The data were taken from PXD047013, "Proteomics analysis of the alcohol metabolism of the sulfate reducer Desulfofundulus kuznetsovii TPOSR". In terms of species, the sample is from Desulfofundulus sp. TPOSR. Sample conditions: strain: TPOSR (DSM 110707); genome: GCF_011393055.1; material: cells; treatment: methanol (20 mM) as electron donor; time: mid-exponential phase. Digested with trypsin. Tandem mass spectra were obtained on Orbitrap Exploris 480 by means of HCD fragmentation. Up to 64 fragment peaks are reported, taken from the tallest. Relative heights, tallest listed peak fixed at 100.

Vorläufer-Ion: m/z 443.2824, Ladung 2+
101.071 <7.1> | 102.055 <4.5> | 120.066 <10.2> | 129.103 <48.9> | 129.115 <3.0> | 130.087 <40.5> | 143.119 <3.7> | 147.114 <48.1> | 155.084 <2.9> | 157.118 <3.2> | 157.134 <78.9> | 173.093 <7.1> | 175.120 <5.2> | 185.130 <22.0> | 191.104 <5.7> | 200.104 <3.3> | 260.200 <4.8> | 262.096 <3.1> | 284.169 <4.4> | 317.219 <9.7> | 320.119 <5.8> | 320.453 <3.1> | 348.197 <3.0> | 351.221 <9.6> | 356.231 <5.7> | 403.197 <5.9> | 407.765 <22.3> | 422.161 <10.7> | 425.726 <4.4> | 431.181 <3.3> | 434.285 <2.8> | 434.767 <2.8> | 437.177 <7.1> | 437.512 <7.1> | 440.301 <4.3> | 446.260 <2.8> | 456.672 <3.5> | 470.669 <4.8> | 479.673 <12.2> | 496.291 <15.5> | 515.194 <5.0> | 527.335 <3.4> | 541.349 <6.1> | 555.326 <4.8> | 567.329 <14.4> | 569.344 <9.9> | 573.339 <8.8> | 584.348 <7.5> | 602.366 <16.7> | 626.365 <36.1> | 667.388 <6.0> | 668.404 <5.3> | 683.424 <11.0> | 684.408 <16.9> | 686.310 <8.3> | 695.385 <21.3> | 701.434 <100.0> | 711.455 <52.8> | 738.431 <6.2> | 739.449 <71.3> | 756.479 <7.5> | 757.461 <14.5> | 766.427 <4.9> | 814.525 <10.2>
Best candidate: AIVREGLK [firm]
Modifications: none | Chemical formula: C39H72N12O11 | Calculated mass: 884.5444 Da | Cleavages seen: 7 of 7 | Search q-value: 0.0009 | Residues whose order the peaks leave open: none
Ion assignments: [(102.055, "imm(E)"), (129.103, "y1-H2O+"), (129.115, "imm(R)"), (130.087, "y1-NH3+"), (147.114, "y1+"), (157.134, "a2+"), (185.130, "b2+"), (260.200, "y2+"), (317.219, "y3+"), (351.221, "y6++"), (407.765, "y7++"), (434.767, "precursor-NH3++"), (440.301, "b4+"), (446.260, "y4+"), (541.349, "a5+"), (569.344, "b5+"), (584.348, "y5-H2O+"), (602.366, "y5+"), (626.365, "b6+"), (683.424, "y6-H2O+"), (684.408, "y6-NH3+"), (701.434, "y6+"), (711.455, "a7+"), (739.449, "b7+"), (814.525, "y7+")]